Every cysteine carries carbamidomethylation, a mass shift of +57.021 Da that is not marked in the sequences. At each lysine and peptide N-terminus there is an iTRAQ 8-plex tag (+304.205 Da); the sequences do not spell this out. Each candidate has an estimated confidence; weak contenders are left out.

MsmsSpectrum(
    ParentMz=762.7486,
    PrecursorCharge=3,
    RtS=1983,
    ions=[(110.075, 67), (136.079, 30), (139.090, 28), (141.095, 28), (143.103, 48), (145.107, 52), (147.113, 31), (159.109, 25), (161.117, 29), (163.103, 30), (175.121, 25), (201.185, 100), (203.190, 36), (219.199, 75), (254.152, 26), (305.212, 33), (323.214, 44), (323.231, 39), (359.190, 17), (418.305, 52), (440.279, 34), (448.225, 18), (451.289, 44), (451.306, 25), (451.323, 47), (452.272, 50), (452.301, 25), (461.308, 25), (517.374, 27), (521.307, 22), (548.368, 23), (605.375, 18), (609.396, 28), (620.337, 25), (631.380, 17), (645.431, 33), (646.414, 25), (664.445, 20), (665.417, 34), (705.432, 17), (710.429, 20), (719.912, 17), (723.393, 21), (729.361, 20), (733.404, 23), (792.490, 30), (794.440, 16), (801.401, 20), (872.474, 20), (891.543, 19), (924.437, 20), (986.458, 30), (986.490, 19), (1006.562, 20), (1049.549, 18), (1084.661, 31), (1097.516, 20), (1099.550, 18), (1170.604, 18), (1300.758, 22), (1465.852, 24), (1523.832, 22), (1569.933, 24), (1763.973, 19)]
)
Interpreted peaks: 451.323 (y1), 548.368 (y2), 645.431 (y3), 323.214 (y3++), 1300.758 (y9), 801.401 (b4), 986.490 (b6), 1170.604 (b8), 521.307 (b2-H2O), 305.212 (cleaved tag)
What it could be:
1. SFFDANLALTEQPPK: 55%
Precursor neutral mass: 2285.224 Da

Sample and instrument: This one is from Arachis hypogaea. The sample: run type: fraction series; material: shell; extract: high-pH reversed-phase peptide fraction; itraq channels: mixed treatment conditions. For digestion, trypsin was used. Spectra from TripleTOF 5600.